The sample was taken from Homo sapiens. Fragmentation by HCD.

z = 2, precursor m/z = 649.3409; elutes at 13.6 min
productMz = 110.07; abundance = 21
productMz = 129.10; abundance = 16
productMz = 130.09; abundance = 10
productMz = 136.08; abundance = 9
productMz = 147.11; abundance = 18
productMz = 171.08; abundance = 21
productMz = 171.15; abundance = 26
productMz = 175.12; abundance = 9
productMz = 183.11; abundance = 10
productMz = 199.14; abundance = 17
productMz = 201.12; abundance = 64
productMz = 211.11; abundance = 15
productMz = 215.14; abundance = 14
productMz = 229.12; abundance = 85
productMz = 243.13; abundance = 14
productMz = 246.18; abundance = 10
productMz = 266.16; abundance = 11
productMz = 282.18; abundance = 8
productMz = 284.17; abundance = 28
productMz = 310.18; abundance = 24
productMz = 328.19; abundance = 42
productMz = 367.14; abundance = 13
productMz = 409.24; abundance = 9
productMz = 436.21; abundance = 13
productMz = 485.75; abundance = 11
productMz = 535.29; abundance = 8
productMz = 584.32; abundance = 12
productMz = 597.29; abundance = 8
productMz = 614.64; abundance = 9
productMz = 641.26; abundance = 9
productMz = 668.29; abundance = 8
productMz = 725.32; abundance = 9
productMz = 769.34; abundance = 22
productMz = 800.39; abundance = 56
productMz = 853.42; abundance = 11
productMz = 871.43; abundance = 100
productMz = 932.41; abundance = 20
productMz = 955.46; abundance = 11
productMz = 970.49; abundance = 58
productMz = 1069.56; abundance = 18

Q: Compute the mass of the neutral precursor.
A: That works out to 1296.667 Da: (m/z − 1.00728) × 2.

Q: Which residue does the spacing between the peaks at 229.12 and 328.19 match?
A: Taking the difference yields 99.07, in agreement with valine (V), residue mass 99.07.

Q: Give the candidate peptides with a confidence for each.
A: EVVVASENSVHK
Certainty: 0.99

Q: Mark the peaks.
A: {"imm(H)": 110.07, "y1-H2O": 129.10, "y1-NH3": 130.09, "y1": 147.11, "int. VV-CO": 171.15, "int. VV": 199.14, "a2": 201.12, "b2-H2O": 211.11, "b2": 229.12, "y2-H2O": 266.16, "y2": 284.17, "b3-H2O": 310.18, "b3": 328.19, "b4-H2O": 409.24, "y8++": 436.21, "y9++": 485.75, "y10++": 535.29, "y7": 800.39, "y8-H2O": 853.42, "y8": 871.43, "y9": 970.49, "y10": 1069.56}

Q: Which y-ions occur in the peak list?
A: y1, y2, y7, y8, y9 and y10.

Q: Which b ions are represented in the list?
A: b2 and b3.